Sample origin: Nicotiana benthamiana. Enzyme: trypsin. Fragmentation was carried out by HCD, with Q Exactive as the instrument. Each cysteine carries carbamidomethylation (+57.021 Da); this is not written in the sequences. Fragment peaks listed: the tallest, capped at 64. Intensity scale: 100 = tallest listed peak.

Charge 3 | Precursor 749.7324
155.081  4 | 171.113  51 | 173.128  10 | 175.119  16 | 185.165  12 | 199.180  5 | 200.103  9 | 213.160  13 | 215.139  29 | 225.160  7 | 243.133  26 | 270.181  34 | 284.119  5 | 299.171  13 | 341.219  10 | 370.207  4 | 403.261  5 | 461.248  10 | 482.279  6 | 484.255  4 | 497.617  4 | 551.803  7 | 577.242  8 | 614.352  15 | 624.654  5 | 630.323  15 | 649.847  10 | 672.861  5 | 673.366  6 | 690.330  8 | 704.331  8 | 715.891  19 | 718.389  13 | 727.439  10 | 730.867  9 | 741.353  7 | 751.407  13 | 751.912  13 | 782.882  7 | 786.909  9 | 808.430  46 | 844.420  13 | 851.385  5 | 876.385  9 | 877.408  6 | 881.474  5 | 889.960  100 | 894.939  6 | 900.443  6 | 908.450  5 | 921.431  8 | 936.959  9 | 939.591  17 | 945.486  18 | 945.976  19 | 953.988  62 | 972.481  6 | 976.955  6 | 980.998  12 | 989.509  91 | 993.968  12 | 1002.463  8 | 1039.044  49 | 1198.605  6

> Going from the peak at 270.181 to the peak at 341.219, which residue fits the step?
Spacing 71.038 -> alanine (A), residue mass 71.037.

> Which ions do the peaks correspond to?
175.12 (y1), 989.51 (y8), 551.80 (y9^2), 715.89 (y12^2), 751.41 (y13^2), 808.43 (y14^2), 889.96 (y15^2), 953.99 (y16^2), 1039.04 (y18^2), 171.11 (b2), 270.18 (b3), 341.22 (b4), 972.48 (y8-NH3), 945.49 (y16-NH3^2), 981.00 (y17-NH3^2), 200.10 (AQ internal), 215.14 (IT internal), 299.17 (VAQ internal), 751.91 (y13^2 isotope)

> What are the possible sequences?
1. AVVAQYNASQLITQRENVSR - 99%

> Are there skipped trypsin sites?
Uncut after R15; total 1.

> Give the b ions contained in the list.
b2, b3 and b4.